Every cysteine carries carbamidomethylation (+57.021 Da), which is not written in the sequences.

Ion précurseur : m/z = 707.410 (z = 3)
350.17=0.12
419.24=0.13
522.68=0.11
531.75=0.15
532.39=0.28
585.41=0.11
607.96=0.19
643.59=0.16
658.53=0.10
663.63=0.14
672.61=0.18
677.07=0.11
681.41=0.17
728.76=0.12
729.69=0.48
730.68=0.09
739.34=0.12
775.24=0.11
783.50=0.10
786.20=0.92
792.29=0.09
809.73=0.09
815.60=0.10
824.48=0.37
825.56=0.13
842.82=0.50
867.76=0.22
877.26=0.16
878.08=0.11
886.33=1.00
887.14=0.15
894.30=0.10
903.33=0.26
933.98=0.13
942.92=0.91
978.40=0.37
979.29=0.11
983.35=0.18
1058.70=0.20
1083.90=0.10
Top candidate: (+27.99)-HALSLIATARPPAFITTIAK [tentative]
Observed mass: 2119.208 Da
Identified fragments: 350.17 = b3, 419.24 = b4-H2O, 531.75 = b10²⁺, 607.96 = y11²⁺, 643.59 = y12²⁺, 663.63 = b6, 729.69 = y14²⁺, 786.20 = y15²⁺, 842.82 = y16²⁺, 877.26 = y17-H2O²⁺, 886.33 = y17²⁺, 942.92 = y18²⁺, 978.40 = y19²⁺, 1058.70 = y10

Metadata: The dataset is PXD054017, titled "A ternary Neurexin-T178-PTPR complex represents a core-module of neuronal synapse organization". Organisms in this study: Mus musculus and Rattus norvegicus. Conditions of this sample: material: brain membrane fraction; treatment: affinity purification with anti-RTN4R; method: Orbitrap Elite, CID top10. Proteins were cut into peptides with trypsin. Low-resolution MS/MS; allow 0.5 m/z on fragment masses.